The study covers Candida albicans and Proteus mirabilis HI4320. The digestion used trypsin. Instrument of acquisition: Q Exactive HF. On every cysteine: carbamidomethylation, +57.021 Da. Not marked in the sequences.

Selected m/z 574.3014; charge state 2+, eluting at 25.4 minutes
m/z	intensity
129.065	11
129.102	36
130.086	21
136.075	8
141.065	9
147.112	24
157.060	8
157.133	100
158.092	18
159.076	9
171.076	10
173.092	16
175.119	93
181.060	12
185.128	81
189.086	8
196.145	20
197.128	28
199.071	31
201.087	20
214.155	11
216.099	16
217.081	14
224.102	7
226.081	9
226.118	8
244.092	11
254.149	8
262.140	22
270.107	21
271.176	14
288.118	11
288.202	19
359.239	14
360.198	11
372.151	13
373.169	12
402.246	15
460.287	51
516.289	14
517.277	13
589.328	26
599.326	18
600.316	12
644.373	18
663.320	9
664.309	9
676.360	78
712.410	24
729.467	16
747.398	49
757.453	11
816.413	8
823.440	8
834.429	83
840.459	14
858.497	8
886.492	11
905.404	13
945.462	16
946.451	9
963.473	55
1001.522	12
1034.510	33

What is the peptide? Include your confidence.
LAESASETALR [very high]

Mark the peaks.
internal SA-H2O	141.065
a2	157.133
y1-NH3	158.092
internal SA	159.076
internal TA	173.092
y1	175.119
b2	185.128
internal ES-CO	189.086
internal ES-H2O	199.071
internal AE	201.087
internal ES	217.081
internal AES-H2O	270.107
y2-NH3	271.176
internal AES	288.118
y2	288.202
y3	359.239
y4	460.287
y5	589.328
y6	676.360
y7	747.398
y8-H2O	816.413
y8	834.429
y9-H2O	945.462
y9-NH3	946.451
y9	963.473
y10	1034.510
Likely also present: RLTVSSIEDK [z=2] - y1 147.112, y2 262.140, b6 644.373, b7 757.453, b8 886.492, b9 1001.522